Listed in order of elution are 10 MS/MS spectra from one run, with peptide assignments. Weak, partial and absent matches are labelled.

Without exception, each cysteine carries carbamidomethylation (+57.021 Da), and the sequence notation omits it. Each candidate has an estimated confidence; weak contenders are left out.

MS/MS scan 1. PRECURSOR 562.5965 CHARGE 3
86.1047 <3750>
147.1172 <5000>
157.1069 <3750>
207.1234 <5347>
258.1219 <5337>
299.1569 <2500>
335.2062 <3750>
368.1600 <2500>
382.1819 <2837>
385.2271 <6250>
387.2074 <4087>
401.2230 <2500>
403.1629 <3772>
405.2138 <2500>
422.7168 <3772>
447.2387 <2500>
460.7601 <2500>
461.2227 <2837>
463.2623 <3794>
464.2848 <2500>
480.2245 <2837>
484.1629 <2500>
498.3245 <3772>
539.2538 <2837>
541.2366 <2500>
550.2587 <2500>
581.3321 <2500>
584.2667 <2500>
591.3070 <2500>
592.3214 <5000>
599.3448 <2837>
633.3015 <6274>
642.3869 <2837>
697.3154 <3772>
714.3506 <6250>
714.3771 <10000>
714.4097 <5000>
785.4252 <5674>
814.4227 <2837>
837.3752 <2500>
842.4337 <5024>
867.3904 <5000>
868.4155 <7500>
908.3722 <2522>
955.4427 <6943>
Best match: LRDLTDAGM(ox)M(ox)DCKK
Estimated confidence: fairly confident, 90%
Not ruled out: none close
Precursor error: +5.6 ppm
Share of listed intensity explained: 20%
Matched peaks: b6 (714.3771), y5-64 (633.3015), b7 (785.4252), b8 (842.4337), b5 (599.3448), y4 (550.2587), b5-18 (581.3321)

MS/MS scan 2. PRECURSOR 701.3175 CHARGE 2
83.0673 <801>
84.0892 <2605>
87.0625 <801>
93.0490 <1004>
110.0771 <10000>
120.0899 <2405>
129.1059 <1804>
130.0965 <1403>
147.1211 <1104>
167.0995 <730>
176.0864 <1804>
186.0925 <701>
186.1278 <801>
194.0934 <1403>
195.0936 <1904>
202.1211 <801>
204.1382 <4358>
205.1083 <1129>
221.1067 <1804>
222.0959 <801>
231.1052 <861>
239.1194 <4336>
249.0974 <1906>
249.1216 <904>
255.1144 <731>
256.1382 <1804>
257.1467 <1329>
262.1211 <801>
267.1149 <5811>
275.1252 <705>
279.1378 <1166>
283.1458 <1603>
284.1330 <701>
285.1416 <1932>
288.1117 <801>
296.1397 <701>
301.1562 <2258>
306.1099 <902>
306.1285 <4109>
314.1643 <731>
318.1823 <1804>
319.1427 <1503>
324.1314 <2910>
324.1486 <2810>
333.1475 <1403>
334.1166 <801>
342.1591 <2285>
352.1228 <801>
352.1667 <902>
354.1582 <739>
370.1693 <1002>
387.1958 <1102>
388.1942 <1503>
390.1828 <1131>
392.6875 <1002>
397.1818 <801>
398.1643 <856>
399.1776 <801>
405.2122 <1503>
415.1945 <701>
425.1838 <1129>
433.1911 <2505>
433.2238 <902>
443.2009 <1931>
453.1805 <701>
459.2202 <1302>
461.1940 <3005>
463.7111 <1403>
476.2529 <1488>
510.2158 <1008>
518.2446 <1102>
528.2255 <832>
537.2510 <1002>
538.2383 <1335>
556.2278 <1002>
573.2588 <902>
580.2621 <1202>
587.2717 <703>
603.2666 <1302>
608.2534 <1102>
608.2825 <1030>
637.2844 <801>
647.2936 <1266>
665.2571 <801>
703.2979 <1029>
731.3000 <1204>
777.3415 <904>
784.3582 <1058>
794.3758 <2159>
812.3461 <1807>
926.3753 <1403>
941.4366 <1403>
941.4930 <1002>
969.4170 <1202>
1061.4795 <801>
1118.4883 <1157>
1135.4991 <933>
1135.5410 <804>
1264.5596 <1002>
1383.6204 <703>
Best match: HEGHFGFNASNGK
Estimated confidence: confident, 99%
Not ruled out: none close
Precursor error: -1.2 ppm
Share of listed intensity explained: 37%
Matched peaks: b2 (267.1149), y2 (204.1382), a2 (239.1194), b4 (461.1940), b3 (324.1314), int GHF (342.1591), y3-17 (301.1562), y8 (794.3758), b2-18 (249.0974), b7 (812.3461), y3 (318.1823), int GFN (319.1427), y4 (405.2122), y5 (476.2529), b6^2 (333.1475), b8 (926.3753), y9 (941.4366), y5-17 (459.2202), a5 (580.2621), y11-17 (1118.4883), y4-18 (387.1958), b5 (608.2534), a7 (784.3582), y12 (1264.5596), y8-17 (777.3415), int FGF (352.1667), y6-17 (573.2588), y11 (1135.5410), int GHFG (399.1776), y10-17 (1061.4795), a3 (296.1397)

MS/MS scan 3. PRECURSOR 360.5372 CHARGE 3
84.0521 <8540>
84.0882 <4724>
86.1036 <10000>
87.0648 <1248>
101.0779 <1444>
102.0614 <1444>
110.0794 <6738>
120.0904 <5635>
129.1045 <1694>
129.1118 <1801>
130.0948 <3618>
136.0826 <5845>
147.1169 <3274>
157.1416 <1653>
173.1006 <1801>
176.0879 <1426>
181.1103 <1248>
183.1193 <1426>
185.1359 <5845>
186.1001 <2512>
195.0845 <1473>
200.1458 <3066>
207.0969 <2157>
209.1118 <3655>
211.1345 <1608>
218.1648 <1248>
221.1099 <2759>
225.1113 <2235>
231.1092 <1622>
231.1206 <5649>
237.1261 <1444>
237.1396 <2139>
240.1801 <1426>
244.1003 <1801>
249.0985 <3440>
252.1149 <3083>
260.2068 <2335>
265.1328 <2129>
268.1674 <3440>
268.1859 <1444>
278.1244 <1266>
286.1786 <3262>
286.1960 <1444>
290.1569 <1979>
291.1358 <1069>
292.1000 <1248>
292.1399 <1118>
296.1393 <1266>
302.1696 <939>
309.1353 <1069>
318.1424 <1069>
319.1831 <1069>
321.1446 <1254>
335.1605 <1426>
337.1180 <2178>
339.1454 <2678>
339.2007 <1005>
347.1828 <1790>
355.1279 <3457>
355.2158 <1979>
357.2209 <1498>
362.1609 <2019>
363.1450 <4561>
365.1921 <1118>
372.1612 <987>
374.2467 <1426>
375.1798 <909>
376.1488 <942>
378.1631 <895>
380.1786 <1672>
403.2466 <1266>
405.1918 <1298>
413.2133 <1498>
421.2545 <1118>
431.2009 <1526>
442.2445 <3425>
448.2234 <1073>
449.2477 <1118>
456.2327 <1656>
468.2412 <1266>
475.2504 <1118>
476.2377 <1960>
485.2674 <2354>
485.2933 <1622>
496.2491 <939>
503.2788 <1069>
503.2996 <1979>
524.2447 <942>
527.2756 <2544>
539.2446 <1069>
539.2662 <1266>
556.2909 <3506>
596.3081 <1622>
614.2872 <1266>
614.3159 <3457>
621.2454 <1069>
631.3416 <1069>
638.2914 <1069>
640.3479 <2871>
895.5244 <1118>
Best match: IATYQENLK
Estimated confidence: fairly confident, 90%
Not ruled out: none close
Precursor error: +22.1 ppm
Share of listed intensity explained: 9%
Matched peaks: y5-17 (614.3159), b3-18 (268.1674), b3 (286.1786), y4-18 (485.2674), y1-18 (129.1045), y3 (374.2467), b4 (449.2477), y7^2 (448.2234), y4 (503.2788), y5 (631.3416)

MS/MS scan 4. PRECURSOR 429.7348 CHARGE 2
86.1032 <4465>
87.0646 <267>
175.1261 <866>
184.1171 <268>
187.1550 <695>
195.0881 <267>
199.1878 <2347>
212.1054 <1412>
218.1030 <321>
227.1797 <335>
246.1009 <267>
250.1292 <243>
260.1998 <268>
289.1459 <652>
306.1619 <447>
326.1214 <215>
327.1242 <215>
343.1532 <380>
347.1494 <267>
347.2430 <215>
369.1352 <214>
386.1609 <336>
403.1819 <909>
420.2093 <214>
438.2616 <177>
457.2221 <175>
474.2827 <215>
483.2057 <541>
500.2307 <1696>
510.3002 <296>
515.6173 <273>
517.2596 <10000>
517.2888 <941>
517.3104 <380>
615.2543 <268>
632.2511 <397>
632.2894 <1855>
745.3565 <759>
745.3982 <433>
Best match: ILDPNMR
Estimated confidence: confident, 99%
Not ruled out: none close
Precursor error: +14.1 ppm
Share of listed intensity explained: 52%
Matched peaks: y4 (517.2596), y5 (632.2894), y4-17 (500.2307), int PN (212.1054), y3-17 (403.1819), y6 (745.3565), y2 (306.1619), b2 (227.1797), y5-17 (615.2543), y3 (420.2093)

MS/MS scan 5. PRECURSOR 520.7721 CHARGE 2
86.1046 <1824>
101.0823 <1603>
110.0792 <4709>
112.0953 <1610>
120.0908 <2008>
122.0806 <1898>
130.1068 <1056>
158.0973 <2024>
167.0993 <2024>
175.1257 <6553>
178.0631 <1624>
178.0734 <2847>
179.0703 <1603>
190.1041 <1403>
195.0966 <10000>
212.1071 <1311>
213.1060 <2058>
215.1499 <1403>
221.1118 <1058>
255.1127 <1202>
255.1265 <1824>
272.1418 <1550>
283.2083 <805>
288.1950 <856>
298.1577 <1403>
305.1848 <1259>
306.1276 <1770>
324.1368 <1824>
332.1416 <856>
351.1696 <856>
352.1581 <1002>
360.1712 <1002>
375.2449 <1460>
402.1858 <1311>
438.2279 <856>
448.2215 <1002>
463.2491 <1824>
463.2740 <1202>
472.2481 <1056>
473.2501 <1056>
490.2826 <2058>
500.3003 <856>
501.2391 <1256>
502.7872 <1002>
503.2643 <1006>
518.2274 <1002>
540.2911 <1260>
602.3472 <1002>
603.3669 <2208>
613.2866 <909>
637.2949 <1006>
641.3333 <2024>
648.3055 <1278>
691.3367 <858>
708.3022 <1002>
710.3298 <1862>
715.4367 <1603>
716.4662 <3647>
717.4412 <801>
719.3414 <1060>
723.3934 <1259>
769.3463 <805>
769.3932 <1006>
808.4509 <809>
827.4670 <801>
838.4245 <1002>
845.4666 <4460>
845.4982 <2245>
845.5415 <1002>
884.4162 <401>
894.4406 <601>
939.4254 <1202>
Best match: DRQTFAFR
Estimated confidence: fairly confident, 90%
Not ruled out: none close
Precursor error: +9.3 ppm
Share of listed intensity explained: 10%
Matched peaks: y5 (641.3333), y7^2 (463.2491), b5 (648.3055), y4 (540.2911), b4 (501.2391), b6 (719.3414), y6 (769.3932), b6^2 (360.1712), b6-18^2 (351.1696)

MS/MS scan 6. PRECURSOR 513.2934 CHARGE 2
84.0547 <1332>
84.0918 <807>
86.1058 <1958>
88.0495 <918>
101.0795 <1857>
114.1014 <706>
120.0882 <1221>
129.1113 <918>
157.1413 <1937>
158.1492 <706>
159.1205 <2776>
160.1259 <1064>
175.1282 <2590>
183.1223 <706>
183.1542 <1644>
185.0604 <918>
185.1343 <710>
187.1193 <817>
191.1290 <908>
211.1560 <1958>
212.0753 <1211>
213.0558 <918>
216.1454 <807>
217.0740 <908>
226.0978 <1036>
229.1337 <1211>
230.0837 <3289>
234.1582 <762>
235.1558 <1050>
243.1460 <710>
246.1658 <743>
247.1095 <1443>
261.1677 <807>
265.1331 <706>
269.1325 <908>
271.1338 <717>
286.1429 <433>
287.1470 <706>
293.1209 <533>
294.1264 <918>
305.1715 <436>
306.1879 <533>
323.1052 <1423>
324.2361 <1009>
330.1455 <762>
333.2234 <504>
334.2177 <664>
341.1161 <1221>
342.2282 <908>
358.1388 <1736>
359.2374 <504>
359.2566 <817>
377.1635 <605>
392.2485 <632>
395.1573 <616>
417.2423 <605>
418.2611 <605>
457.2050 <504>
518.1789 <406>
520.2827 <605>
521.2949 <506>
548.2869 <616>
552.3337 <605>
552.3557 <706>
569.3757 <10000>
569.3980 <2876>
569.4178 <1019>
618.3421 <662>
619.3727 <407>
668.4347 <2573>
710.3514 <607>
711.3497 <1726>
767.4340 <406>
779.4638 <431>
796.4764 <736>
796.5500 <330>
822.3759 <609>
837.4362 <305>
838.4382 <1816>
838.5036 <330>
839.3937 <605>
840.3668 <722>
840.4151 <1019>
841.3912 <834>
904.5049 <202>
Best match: DNQVPIIAR
Estimated confidence: fairly confident, 90%
Not ruled out: none close
Precursor error: +5.6 ppm
Share of listed intensity explained: 20%
Matched peaks: y5 (569.3757), y6 (668.4347), b3 (358.1388), y2-17 (229.1337), a3 (330.1455), y5-17 (552.3557), y3 (359.2374), b4 (457.2050), y7-17 (779.4638)

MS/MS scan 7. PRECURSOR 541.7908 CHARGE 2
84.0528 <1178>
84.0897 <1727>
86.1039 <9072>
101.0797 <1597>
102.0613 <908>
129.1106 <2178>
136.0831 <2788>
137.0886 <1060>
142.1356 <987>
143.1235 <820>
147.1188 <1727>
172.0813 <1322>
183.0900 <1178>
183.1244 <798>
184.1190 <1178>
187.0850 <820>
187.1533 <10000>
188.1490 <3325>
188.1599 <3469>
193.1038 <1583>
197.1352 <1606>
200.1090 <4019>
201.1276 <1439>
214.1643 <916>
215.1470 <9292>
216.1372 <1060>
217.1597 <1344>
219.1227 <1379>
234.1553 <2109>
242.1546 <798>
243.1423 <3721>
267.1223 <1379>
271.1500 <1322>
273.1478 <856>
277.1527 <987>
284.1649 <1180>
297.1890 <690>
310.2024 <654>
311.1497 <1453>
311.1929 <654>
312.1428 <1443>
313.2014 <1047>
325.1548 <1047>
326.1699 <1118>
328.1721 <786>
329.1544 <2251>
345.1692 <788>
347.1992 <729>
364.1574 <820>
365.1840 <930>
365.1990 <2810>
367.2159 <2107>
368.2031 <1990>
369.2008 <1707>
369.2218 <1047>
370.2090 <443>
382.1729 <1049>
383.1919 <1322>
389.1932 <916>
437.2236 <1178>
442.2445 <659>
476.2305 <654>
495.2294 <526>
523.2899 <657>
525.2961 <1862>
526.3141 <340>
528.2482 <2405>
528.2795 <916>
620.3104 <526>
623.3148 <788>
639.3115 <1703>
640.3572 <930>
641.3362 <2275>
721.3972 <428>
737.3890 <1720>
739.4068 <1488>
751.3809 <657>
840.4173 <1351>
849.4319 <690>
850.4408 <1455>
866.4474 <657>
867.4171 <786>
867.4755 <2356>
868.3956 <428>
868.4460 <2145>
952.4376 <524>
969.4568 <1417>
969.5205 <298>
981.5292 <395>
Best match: IEAQIYMSK
Estimated confidence: fairly confident, 90%
Not ruled out: none close
Precursor error: +17.8 ppm
Share of listed intensity explained: 9%
Matched peaks: y4 (528.2482), y5 (641.3362), y8 (969.4568), y7 (840.4173), y2-18 (216.1372), y3 (365.1840), y5-18 (623.3148), b7 (849.4319), y6-18 (751.3809), y8-18^2 (476.2305), y8-17 (952.4376)

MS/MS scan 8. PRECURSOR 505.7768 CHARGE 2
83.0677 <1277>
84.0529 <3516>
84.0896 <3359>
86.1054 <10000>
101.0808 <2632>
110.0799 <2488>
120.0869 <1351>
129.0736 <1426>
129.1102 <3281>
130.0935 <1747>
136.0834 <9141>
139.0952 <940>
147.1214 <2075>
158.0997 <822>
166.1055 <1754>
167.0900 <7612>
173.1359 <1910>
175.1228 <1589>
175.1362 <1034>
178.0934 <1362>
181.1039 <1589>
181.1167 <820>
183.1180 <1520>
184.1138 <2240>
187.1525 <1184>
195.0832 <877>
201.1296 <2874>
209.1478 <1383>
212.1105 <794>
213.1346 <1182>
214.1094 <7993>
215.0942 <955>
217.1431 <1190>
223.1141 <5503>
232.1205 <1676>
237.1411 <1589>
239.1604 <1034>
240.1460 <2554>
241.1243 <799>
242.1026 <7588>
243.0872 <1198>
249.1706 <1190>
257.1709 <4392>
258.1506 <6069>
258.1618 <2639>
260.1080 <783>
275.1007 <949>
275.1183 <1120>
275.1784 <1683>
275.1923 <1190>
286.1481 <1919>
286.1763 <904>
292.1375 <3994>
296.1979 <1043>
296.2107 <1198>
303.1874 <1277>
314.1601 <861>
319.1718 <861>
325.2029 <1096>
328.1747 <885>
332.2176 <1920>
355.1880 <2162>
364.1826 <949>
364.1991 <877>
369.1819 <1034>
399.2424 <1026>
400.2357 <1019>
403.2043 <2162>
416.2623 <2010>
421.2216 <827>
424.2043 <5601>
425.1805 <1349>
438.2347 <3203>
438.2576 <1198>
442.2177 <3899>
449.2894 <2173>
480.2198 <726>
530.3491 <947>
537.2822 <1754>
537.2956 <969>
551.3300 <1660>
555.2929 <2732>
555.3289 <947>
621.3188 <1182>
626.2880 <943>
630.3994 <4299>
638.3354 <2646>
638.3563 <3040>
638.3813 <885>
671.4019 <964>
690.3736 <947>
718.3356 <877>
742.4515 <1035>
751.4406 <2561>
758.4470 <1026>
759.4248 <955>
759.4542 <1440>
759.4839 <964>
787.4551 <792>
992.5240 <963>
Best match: QMISLYQK
Estimated confidence: leaning, 75%
Not ruled out: none close
Matched peaks: b4-18 (442.2177), y3 (438.2347), y5 (638.3563), b5-18 (555.2929), y6 (751.4406), y5-17 (621.3188), b2 (260.1080)

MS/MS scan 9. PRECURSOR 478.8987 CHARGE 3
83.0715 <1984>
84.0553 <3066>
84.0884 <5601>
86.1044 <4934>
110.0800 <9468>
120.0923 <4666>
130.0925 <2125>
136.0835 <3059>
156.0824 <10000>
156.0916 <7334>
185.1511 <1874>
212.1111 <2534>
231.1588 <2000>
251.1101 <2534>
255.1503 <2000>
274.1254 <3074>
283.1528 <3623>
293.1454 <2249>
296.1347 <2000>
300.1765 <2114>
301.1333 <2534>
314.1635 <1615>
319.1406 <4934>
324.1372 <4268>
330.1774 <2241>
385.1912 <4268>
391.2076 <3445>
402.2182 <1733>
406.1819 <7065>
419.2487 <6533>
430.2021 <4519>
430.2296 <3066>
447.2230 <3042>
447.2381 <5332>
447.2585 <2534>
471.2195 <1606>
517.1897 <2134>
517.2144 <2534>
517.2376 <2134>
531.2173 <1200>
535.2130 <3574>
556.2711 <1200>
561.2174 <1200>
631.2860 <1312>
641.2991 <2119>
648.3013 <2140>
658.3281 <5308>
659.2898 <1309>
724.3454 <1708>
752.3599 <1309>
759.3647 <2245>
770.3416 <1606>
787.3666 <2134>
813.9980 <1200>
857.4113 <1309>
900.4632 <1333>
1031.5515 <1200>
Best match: KGNFPNELESYH
Estimated confidence: fairly confident, 90%
Not ruled out: none close
Precursor error: +11.6 ppm
Share of listed intensity explained: 23%
Matched peaks: b4 (447.2381), b6 (658.3281), y2 (319.1406), b4-17 (430.2021), b7-18^2 (385.1912), y4 (535.2130), y4-18 (517.2144), y5 (648.3013), b7 (787.3666), b6-17 (641.2991), b7-17 (770.3416), b8 (900.4632), b11-18^2 (631.2860)

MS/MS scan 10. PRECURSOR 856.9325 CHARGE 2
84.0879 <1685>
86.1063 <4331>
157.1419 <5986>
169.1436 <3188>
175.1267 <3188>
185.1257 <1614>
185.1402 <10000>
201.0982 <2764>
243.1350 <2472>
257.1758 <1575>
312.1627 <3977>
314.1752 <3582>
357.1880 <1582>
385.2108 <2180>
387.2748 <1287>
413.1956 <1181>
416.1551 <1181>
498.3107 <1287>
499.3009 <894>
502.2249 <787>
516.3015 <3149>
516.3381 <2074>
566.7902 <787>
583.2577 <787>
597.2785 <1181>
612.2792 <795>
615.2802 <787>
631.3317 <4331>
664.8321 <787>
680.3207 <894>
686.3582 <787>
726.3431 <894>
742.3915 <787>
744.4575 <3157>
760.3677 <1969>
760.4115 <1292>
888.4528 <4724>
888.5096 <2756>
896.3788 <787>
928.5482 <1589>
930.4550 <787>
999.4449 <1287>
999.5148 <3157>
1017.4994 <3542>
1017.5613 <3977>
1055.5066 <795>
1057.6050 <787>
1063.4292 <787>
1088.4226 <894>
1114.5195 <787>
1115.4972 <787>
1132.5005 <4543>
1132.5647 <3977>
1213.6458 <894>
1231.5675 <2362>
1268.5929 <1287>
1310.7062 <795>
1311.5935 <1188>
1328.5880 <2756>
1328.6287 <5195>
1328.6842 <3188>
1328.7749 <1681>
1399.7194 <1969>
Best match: ALEAPVDEKEDELVR
Estimated confidence: fairly confident, 90%
Not ruled out: none close
Precursor error: -7.2 ppm
Share of listed intensity explained: 22%
Matched peaks: y5 (631.3317), y9 (1132.5647), b3 (314.1752), y11 (1328.6842), y8-18 (999.5148), b4 (385.2108), y12 (1399.7194), b2 (185.1257), y3 (387.2748), y4-18 (498.3107), y4-17 (499.3009), y9^2 (566.7902), y11^2 (664.8321), y6-18 (742.3915), y9-18 (1114.5195)

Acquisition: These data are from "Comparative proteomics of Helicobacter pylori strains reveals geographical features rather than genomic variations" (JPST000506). Recorded for this sample: organism: Helicobacter pylori. Proteins were subjected to digestion with trypsin.